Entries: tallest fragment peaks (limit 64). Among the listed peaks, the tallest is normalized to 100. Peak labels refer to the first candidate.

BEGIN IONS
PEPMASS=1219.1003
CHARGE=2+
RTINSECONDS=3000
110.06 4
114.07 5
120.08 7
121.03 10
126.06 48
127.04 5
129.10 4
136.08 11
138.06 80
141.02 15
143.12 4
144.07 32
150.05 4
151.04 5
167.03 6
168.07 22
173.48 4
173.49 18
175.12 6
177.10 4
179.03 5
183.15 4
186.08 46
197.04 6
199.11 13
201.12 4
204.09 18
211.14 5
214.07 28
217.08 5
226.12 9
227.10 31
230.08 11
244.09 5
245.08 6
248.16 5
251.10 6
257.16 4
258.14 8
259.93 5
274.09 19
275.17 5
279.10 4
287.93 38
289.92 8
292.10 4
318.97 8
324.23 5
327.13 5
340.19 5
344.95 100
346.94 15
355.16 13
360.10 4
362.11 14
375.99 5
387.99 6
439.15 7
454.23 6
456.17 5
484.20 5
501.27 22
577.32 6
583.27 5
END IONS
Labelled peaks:
* 129.10 = y1-H2O
* 230.08 = b2
* 257.16 = y2-H2O
* 258.14 = y2-NH3
* 275.17 = y2
* 327.13 = b3
* 439.15 = b4-NH3
* 456.17 = b4
* 501.27 = y4
Assignment: DNPEINEPILVESWQATPEQK
Conf.: strong
Competing matches: none found
Calculated monoisotopic mass: 2436.1809 Da | Precursor error: +2.1 ppm | Measured neutral mass: 2436.186 Da | Residues the ladder does not order: D1-N2, I5-T17, P18-E19, Q20-K21

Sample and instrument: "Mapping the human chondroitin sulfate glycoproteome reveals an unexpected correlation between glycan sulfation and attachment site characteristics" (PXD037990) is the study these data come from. Conditions of this sample: organism: Homo sapiens; material: urine; clinical group: healthy; extract: strong anion exchange enriched chondroitin sulfate glycopeptides. Proteins were proteolysed with trypsin. Measured on Orbitrap Fusion (HCD).